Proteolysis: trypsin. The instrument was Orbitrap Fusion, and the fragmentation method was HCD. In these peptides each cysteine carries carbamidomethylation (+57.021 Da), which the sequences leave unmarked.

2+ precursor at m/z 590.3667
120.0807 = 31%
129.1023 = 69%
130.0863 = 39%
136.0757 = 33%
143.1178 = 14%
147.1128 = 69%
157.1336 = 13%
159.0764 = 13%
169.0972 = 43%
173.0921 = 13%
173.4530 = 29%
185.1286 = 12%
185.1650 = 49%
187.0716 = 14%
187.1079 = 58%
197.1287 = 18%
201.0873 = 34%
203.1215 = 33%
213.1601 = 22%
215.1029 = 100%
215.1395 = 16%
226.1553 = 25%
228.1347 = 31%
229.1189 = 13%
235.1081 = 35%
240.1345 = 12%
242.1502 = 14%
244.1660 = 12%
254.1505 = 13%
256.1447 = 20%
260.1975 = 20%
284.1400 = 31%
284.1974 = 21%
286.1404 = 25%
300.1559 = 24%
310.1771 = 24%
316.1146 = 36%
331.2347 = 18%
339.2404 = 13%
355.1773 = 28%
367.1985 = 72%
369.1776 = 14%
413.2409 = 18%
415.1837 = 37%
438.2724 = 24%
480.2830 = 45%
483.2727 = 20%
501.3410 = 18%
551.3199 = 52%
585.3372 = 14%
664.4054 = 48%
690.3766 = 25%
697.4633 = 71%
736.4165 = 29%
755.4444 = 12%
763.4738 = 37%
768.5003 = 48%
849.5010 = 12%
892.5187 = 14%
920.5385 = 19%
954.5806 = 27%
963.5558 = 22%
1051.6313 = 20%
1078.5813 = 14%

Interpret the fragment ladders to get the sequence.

Precursor m/z = 590.3667, charge = 2+, neutral mass = 1178.719 Da.

y series from the C-terminal end, starting value H2O + H+ (19.018):
y1 147.1128: +128.0950 = K
y2 260.1975: +113.0847 = L/I
y3 331.2347: +71.0372 = A
y5 501.3410: +170.1063 = tentatively A + V, or G + L/I, order unknown
y7 697.4633: +196.1223 = tentatively P + V, order unknown
y8 768.5003: +71.0370 = A
y9 954.5806: +186.0803 = W
y10 1051.6313: +97.0507 = P
Gap from the last y ion to MH+: 128.09 = K

b series, read from the N-terminus, beginning at a proton (1.007):
b2 226.1553: +225.1480 = tentatively K + P, order unknown
b4 483.2727: +257.1174 = tentatively A + W, or E + Q, order unknown
b? 736.4165: +253.1438 = tentatively P + R, order unknown
b? 849.5010: +113.0845 = L/I
b? 920.5385: +71.0375 = A
Delta (MH+ - H2O - last b): 241.18 = tentatively K + L/I, order unknown

From b 736.4165, y 501.3410 and the neutral mass: 57.02 = G

Together the steps give KPWA[196.1223]GLALK, with each open stretch written as its mass. L is written for L/I.

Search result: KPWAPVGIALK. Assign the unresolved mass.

PV accounts for the 196.1223 gap (calc. 196.121).
Its calculated mass is 1178.718 Da, and the precursor gives 1178.719.

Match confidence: confident, 99%
Assigned peaks: {"y1": 147.1128, "y2": 260.1975, "y3": 331.2347, "y5": 501.3410, "y7": 697.4633, "y8": 768.5003, "y9": 954.5806, "y10": 1051.6313, "b2": 226.1553, "b4": 483.2727, "b7": 736.4165, "b8": 849.5010, "b9": 920.5385, "y1-H2O": 129.1023, "y1-NH3": 130.0863, "GIA internal": 242.1502, "PVG internal": 254.1505, "PWA internal": 355.1773, "PVGIA internal": 438.2724}
Probably co-isolated: VDAEVIAIGYK [z=2] - b2 215.1029, b3 286.1404, y2 310.1771, y3 367.1985, b4 415.1837, y4 480.2830, y5 551.3199, y6 664.4054, y7 763.4738, y8 892.5187, y9 963.5558, y10 1078.5813